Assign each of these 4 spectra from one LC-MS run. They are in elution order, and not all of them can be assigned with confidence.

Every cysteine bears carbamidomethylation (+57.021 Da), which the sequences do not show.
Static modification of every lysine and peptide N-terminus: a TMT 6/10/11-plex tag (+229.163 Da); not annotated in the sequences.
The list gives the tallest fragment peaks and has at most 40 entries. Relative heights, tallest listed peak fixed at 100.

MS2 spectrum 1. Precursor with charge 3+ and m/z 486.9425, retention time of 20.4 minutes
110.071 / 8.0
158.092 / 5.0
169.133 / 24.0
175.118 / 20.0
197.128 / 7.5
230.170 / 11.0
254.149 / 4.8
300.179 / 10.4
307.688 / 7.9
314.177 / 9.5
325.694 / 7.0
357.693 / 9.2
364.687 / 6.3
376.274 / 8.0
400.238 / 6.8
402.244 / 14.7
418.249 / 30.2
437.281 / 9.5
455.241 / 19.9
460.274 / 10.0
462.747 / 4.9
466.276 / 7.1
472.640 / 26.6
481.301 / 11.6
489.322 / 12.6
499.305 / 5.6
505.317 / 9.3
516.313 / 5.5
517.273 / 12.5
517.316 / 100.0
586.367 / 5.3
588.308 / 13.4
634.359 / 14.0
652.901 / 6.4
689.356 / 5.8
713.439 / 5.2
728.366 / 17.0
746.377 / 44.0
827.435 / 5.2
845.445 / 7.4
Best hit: STVPVGTADQVR - 0.99
Precursor error: +1.1 ppm; Matched intensity: 66%; Order taken from the database: S1-T2, Q10-V11
Fragment assignments: 158.092 (y1-NH3), 169.133 (int. VP-CO), 175.118 (y1), 197.128 (int. VP), 230.170 (whole tag), 254.149 (int. PVG), 364.687 (y7-H2O(2+)), 400.238 (b2-H2O), 402.244 (y3), 418.249 (b2), 462.747 (y9-H2O(2+)), 489.322 (a3), 499.305 (b3-H2O), 517.273 (y4), 517.316 (b3), 588.308 (y5), 689.356 (y6), 713.439 (b5), 728.366 (y7-H2O), 746.377 (y7), 827.435 (y8-H2O), 845.445 (y8)

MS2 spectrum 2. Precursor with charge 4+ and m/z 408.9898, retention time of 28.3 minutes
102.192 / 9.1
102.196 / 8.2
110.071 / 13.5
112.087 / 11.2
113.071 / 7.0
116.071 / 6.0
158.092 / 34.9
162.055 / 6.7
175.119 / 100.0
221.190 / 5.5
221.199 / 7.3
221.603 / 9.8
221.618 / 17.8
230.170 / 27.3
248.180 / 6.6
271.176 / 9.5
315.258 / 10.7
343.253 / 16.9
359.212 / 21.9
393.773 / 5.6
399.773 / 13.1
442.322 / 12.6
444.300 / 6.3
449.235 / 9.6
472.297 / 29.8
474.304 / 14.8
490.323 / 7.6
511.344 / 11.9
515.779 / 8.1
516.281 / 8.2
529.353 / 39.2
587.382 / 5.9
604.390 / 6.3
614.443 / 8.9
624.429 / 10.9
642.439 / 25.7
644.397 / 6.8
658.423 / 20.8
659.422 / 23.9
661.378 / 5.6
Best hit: ELLGTGGTLLHHR - 0.30; else something else - 0.70
Fragment assignments: 110.071 (H immonium), 112.087 (R-NH3 immonium), 158.092 (y1-NH3), 175.119 (y1), 230.170 (whole tag), 359.212 (b1), 444.300 (a2), 449.235 (y3), 472.297 (b2), 515.779 (y10-H2O(2+)), 516.281 (y10-H2O(2+) 13C), 661.378 (b11(2+))

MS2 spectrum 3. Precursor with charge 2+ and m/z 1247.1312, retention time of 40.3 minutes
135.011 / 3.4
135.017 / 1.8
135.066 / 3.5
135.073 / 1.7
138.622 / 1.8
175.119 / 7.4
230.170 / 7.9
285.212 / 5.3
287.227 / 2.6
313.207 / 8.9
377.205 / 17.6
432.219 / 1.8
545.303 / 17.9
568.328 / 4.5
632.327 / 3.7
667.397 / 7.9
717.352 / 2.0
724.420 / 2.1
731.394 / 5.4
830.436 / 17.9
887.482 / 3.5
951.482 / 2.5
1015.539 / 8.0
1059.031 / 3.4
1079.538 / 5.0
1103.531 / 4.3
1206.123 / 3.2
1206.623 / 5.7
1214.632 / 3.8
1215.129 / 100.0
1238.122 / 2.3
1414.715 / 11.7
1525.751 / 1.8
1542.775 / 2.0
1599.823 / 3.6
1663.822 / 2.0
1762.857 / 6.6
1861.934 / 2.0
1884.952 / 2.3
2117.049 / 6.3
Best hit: M[Oxidation]PSAVGYQPTLGTDLGDLQER - 0.99
Precursor error: +2.3 ppm; Matched intensity: 86%; Order taken from the database: P2-A4, G6-Y7, P9-L11, G12-D14, G16-D17, Q19-E20
Fragment assignments: 175.119 (y1), 230.170 (whole tag), 377.205 (b1), 432.219 (y3), 545.303 (y4), 568.328 (b4-CH4SO), 632.327 (b4), 667.397 (b5-CH4SO), 717.352 (y6), 724.420 (b6-CH4SO), 731.394 (b5), 830.436 (y7), 887.482 (b7-CH4SO), 951.482 (b7), 1015.539 (b8-CH4SO), 1059.031 (y20(2+)), 1079.538 (b8), 1103.531 (y10), 1215.129 (p-CH4SO(2+)), 1238.122 (p-H2O(2+)), 1414.715 (y13), 1525.751 (y14-NH3), 1542.775 (y14), 1599.823 (b14-CH4SO), 1663.822 (b14), 1762.857 (y16), 1861.934 (y17), 1884.952 (b17-CH4SO), 2117.049 (y20)

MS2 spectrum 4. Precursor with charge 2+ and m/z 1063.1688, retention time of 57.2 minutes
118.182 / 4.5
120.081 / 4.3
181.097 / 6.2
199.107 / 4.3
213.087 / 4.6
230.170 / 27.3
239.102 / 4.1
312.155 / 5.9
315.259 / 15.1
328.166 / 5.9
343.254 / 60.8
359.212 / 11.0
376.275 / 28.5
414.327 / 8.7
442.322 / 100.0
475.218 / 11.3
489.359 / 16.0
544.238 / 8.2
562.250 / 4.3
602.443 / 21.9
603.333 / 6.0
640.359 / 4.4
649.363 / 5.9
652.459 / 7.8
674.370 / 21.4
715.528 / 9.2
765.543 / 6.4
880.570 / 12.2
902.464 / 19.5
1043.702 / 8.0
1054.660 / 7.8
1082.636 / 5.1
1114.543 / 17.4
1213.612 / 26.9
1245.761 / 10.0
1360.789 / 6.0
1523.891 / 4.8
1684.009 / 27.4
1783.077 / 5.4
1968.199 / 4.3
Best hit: IVPLLDSDNTLILLK - 0.99
Precursor error: +2.6 ppm; Matched intensity: 68%; Order taken from the database: P3-L4, S7-D8, N9-L11
Fragment assignments: 230.170 (whole tag), 315.259 (a1), 343.254 (b1), 376.275 (y1), 414.327 (a2), 442.322 (b2), 489.359 (y2), 602.443 (y3), 652.459 (b4), 715.528 (y4), 765.543 (b5), 880.570 (b6), 1043.702 (y7), 1054.660 (p-NH3(2+)), 1082.636 (b8), 1245.761 (y9), 1360.789 (y10), 1523.891 (b12), 1684.009 (y13), 1783.077 (y14)

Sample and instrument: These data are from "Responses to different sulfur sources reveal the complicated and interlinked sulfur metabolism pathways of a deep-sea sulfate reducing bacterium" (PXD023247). Sample from Oceanidesulfovibrio marinus. Experimental condition: run type: fraction series; strain: CS1; material: cells. Digested with trypsin. Instrument and fragmentation method: Q Exactive Plus, HCD.